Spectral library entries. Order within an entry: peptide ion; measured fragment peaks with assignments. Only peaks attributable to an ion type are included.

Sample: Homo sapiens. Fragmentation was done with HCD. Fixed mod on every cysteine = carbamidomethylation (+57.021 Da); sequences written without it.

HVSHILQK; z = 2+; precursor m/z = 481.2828
(110.072 100%) (imm(H))
(129.103 47%) (y1-H2O)
(130.087 25%) (y1-NH3)
(147.113 27%) (y1)
(209.140 53%) (a2)
(225.099 27%) (int. SH)
(237.135 38%) (b2)
(242.150 9%) (int. LQ)
(251.151 9%) (int. HI)
(257.161 20%) (y2-H2O)
(258.144 30%) (y2-NH3)
(275.172 18%) (y2)
(287.659 4%) (b5++)
(306.155 8%) (b3-H2O)
(324.168 13%) (b3)
(338.183 23%) (int. SHI)
(344.201 4%) (b6++)
(388.257 20%) (y3)
(408.230 4%) (b7++)
(437.253 9%) (int. VSHI)
(443.214 4%) (b4-H2O)
(451.266 8%) (int. SHIL)
(461.227 21%) (b4)
(501.340 10%) (y4)
(546.317 10%) (a5)
(574.311 11%) (b5)
(687.395 12%) (b6)
(725.433 39%) (y6)
(824.499 13%) (y7)
How sure: secure